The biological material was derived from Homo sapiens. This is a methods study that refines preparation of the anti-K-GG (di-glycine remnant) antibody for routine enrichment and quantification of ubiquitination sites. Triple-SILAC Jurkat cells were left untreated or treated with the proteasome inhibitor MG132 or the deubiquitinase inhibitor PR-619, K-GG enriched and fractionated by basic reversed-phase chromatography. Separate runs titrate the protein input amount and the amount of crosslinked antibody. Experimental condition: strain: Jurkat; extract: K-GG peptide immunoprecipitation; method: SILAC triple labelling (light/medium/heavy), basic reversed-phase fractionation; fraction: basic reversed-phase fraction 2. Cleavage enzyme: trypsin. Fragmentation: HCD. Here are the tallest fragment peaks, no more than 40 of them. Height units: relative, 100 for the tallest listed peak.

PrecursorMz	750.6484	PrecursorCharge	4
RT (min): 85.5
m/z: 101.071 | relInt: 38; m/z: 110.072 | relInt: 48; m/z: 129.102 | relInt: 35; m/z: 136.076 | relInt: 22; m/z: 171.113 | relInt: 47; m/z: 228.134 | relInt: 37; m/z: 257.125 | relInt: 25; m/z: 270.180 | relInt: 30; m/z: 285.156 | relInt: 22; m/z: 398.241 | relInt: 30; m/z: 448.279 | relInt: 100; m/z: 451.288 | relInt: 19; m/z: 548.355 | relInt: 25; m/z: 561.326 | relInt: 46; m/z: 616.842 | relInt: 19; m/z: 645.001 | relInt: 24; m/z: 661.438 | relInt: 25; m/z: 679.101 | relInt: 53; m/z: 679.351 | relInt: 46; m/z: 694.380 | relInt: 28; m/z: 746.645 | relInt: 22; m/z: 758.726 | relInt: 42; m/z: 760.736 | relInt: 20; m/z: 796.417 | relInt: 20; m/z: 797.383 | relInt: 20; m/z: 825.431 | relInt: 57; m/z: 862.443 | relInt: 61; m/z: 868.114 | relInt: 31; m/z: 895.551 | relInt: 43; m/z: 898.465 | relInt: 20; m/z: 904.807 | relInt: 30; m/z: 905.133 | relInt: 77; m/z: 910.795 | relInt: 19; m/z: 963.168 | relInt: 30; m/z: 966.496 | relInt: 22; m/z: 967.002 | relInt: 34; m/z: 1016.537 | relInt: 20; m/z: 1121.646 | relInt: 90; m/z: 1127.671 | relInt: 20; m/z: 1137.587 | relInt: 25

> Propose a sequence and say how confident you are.
#1 LGVQQSLGWVHYMIHEPEPHILLFR	near certain

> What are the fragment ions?
101.071 -> immonium Q, 110.072 -> immonium H, 136.076 -> immonium Y, 171.113 -> b2+, 228.134 -> VQ internal, 257.125 -> QQ internal, 270.180 -> b3+, 285.156 -> GVQ internal, 398.241 -> b4+, 448.279 -> y7++, 548.355 -> y4+, 561.326 -> y9++, 616.842 -> y10-H2O++, 661.438 -> y5+, 694.380 -> y11++, 758.726 -> y18+++, 796.417 -> y19+++, 825.431 -> y20+++, 868.114 -> y21+++, 895.551 -> y7+, 910.795 -> y22+++, 966.496 -> y15++, 967.002 -> y15++ iso1, 1121.646 -> y9+, 1137.587 -> y18++

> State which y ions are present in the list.
y4, y5, y7, y9, y11, y15, y18, y19, y20, y21 and y22.

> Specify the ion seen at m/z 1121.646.
m/z 1121.646 = y9+; the last 9 residues (PEPHILLFR), charge 1+.

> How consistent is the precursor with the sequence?
A theoretical m/z of 750.6483 puts the error at +0.2 ppm.

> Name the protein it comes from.
Cyclin-dependent kinases regulatory subunit 2 (CKS2, P33552), residues 46 to 70.